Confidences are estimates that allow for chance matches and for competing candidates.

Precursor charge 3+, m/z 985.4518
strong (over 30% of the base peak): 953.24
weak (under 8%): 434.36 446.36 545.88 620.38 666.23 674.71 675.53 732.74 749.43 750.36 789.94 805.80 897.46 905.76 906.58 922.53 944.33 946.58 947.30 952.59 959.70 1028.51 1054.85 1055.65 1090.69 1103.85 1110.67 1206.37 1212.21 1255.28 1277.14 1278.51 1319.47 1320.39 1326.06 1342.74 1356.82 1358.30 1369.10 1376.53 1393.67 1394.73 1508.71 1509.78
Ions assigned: y4 at 446.36 | y7++ +PK[+304.2054]D at 545.88 | y10++ +DEE at 732.74 | b6 at 947.30 | b17++ at 1319.47 | y19-H3PO4++ at 1212.21 | b10-H3PO4 at 1393.67 | b11-H3PO4 at 1508.71 | b16-H3PO4++ at 1206.37 | precursor-H3PO4+++ at 953.24 | b10-H3PO4 isotope at 1394.73 | b11-H3PO4 isotope at 1509.78
Rank 1: [+304.2054]-EGEEPTVYS[+79.9663]DDEEPK[+304.2054]DEAAR
Est. probability: 95%
Close rivals: none close
Elemental formula: C107[13C]14H189N30[15N]2O51P

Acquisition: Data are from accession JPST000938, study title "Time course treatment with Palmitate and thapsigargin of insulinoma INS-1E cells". Source organism: Rattus rattus. Sample conditions: material: INS-1E insulinoma cells; strain: INS-1E. The sample was digested using trypsin. Spectra from LTQ Orbitrap Velos, fragmentation method CID. Expect fragment mass errors of up to 0.5 m/z.